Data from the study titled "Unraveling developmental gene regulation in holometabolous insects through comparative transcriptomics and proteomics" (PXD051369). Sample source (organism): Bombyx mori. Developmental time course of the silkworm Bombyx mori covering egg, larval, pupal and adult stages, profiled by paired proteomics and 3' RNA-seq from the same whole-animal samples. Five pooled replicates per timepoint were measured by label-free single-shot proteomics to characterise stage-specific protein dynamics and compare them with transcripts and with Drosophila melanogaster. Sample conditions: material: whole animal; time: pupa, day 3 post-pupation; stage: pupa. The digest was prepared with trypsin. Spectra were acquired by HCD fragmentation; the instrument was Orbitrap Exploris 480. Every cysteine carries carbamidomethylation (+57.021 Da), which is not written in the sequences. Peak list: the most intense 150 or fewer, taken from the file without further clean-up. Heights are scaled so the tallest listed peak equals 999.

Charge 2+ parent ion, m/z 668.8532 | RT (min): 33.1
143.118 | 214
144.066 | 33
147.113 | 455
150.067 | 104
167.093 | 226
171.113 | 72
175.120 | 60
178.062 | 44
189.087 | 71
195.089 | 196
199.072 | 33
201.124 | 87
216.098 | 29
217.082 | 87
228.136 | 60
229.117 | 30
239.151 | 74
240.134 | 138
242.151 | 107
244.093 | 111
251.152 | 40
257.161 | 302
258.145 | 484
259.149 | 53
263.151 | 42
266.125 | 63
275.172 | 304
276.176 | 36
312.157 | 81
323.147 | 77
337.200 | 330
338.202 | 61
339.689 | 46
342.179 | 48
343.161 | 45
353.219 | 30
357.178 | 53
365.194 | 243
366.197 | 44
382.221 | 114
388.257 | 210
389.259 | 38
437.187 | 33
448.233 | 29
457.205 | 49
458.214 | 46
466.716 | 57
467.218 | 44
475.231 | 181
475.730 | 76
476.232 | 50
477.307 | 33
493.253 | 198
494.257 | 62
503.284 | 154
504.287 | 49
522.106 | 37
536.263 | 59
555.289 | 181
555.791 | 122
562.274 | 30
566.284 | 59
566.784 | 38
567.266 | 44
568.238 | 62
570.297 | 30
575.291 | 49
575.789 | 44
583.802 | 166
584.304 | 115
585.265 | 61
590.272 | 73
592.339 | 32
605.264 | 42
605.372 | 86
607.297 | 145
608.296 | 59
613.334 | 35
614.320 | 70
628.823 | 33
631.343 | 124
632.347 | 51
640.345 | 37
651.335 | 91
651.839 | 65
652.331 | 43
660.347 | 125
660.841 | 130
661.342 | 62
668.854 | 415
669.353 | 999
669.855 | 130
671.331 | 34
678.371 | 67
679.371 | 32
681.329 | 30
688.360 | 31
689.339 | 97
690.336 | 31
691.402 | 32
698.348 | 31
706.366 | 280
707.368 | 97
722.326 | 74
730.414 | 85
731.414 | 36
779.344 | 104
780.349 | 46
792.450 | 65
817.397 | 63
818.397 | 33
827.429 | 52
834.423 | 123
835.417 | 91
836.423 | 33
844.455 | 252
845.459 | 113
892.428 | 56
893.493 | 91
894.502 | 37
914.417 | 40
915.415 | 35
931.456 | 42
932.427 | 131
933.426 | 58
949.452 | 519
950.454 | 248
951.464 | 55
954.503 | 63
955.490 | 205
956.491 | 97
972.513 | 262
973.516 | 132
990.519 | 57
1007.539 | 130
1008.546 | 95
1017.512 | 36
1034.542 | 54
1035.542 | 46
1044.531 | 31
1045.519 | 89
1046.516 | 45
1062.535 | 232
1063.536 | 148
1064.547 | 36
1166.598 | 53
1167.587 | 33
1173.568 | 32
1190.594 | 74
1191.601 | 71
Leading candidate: GLGHQNVQDIQK 99%
PTMs: none
Elemental formula: C56H93N19O19
Share of listed intensity explained: 71%
Bond coverage: 11 of 11
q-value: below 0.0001
Protein's organism: Bombyx mori
Fragment matches: y1 at 147.11, y2 at 275.17, y3 at 388.26, y4 at 503.28, y5 at 631.34, y6 at 730.41, y7 at 844.46, y8 at 972.51, y9²⁺ at 555.29, y10 at 1166.60, y10²⁺ at 583.80, y11²⁺ at 640.35, b2 at 171.11, b3 at 228.14, b4 at 365.19, b5 at 493.25, b6 at 607.30, b7 at 706.37, b8 at 834.42, b9 at 949.45, b9²⁺ at 475.23, b10 at 1062.54, b11 at 1190.59, y2-H2O at 257.16, y2-NH3 at 258.15, y5-H2O at 613.33, y5-NH3 at 614.32, y7-NH3 at 827.43, y8-H2O at 954.50, y8-NH3 at 955.49, y10-NH3²⁺ at 575.29, b6-NH3 at 590.27, b7-H2O at 688.36, b7-NH3 at 689.34, b8-NH3 at 817.40, b9-NH3 at 932.43, b9-NH3²⁺ at 466.72, b10-H2O at 1044.53, b10-NH3 at 1045.52, b11-NH3 at 1173.57, a2 at 143.12, a4 at 337.20, a7 at 678.37, a10 at 1034.54, precursor-NH3²⁺ at 660.35, precursor²⁺ at 668.85, internal-GH-CO at 167.09, internal-GH at 195.09, internal-DI-CO at 201.12, internal-QD-CO at 216.10, internal-DI at 229.12, internal-IQ at 242.15, internal-QD at 244.09, internal-HQ at 266.13, internal-GHQ at 323.15, internal-QNV at 342.18, internal-VQD at 343.16, internal-QDI at 357.18, internal-NVQD at 457.21, y2-NH3 iso1 at 259.15, y2 iso1 at 276.18, a4 iso1 at 338.20, b4 iso1 at 366.20, y3 iso1 at 389.26, b9-NH3²⁺ iso1 at 467.22, b9²⁺ iso1 at 475.73, b9²⁺ iso2 at 476.23, b5 iso1 at 494.26, y4 iso1 at 504.29, y9²⁺ iso1 at 555.79, y10-NH3²⁺ iso1 at 575.79, y10²⁺ iso1 at 584.30, b6 iso1 at 608.30, y5 iso1 at 632.35, a7 iso1 at 679.37, b7 iso1 at 707.37, y6 iso1 at 731.41, b8-NH3 iso1 at 818.40, y7 iso1 at 845.46, b9-NH3 iso1 at 933.43, b9 iso1 at 950.45, b9 iso2 at 951.46, y8-NH3 iso1 at 956.49, y8 iso1 at 973.52, a10 iso1 at 1035.54, b10-NH3 iso1 at 1046.52, b10 iso1 at 1063.54, b10 iso2 at 1064.55, b11 iso1 at 1191.60